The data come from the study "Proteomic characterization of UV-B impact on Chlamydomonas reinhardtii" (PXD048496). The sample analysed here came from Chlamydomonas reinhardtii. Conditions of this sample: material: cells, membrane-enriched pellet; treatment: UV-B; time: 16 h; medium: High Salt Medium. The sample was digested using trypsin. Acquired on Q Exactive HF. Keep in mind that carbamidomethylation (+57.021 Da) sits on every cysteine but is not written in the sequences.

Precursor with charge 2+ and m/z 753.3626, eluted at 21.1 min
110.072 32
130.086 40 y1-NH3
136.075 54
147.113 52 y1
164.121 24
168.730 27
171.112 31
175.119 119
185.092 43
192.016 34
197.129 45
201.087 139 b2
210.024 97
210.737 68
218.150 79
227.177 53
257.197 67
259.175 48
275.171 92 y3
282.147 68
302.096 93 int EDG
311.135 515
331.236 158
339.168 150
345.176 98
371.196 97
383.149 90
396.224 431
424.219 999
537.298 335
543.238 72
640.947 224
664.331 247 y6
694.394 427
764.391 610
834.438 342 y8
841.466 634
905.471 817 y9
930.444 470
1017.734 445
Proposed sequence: AEEDGVAAVEIM[Oxidation]AGK, 0.90
Mods: oxidation on M12
Elemental formula: C62H104N16O25S
Precursor mass error: +1.8 ppm
Intensity explained: 22%
Backbone bonds with an ion: 6 of 14
Protein match: Dihydrolipoyl dehydrogenase (CHLRE_18g749847v5, A8J1T4)
Residues: 359-373
Precursor neutral mass: 1504.711 Da
Order not fixed by the main ion series: A1-E2, E3-V6, A8-V9, E10-M12, A13-G14